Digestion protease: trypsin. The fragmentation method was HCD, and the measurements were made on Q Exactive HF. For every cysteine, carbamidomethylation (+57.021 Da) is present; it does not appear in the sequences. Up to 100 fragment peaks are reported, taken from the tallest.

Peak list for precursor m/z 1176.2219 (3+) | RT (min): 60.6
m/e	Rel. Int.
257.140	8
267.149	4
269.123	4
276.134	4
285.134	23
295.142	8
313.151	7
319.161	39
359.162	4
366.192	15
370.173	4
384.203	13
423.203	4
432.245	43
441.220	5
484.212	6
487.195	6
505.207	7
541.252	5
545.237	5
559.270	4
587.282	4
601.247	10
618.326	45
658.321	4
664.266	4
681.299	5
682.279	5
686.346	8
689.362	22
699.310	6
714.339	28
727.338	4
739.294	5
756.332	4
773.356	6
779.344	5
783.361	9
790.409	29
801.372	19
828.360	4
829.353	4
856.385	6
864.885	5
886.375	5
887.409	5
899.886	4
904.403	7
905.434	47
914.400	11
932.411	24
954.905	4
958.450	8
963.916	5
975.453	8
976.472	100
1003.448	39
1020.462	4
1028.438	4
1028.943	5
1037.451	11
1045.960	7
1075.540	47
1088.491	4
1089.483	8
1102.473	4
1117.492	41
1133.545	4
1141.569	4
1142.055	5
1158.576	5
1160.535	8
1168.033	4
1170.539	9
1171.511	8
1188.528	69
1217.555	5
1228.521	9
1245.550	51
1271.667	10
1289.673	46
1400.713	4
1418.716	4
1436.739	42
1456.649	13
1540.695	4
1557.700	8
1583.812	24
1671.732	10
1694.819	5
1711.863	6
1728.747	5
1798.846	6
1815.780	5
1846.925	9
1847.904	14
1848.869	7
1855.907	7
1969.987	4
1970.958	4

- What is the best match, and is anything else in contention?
  HFVGCLSMANAGPNTNGSQFFLTVADTAWLDGK
Estimated confidence: 99%

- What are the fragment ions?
  a2 (257.140), internal FF-CO (267.149), internal GPN (269.123), internal QF (276.134), b2 (285.134), internal FF (295.142), internal PNT (313.151), y3 (319.161), b3-H2O (366.192), internal GPNT (370.173), b3 (384.203), internal QFF (423.203), y4 (432.245), b4 (441.220), internal PNTNG (484.212), y5 (618.326), a6 (686.346), y6 (689.362), b6 (714.339), b15 2+ (779.344), b7-H2O (783.361), y7 (790.409), b7 (801.372), b17 2+ (864.885), b18-NH3 2+ (899.886), y8 (905.434), b8-H2O (914.400), b8 (932.411), b19-NH3 2+ (963.916), a9 (975.453), y9 (976.472), b9 (1003.448), b20-NH3 2+ (1037.451), b20 2+ (1045.960), y10 (1075.540), b10 (1117.492), y21 2+ (1141.569), y11-H2O (1158.576), a11 (1160.535), prec-NH3 3+ (1170.539), b11-NH3 (1171.511), b11 (1188.528), b23-H2O 2+ (1217.555), b12-NH3 (1228.521), b12 (1245.550), y12-H2O (1271.667), y12 (1289.673), y13-H2O (1418.716), y13 (1436.739), b14 (1456.649), b15 (1557.700), y14 (1583.812), b16 (1671.732), y15 (1711.863), b17 (1728.747), b18 (1815.780), y17 (1855.907)

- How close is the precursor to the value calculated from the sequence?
  Theoretical m/z = 1176.2221, thus error = -0.2 ppm.

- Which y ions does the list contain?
  y3, y4, y5, y6, y7, y8, y9, y10, y12, y13, y14, y15, y17 and y21.

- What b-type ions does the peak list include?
  b2, b3, b4, b6, b7, b8, b9, b10, b11, b12, b14, b15, b16, b17, b18 and b20.

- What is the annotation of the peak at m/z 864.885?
  The signal at m/z 864.885 corresponds to b17 2+, namely the first 17 residues (HFVGCLSMANAGPNTNG), charge 2+.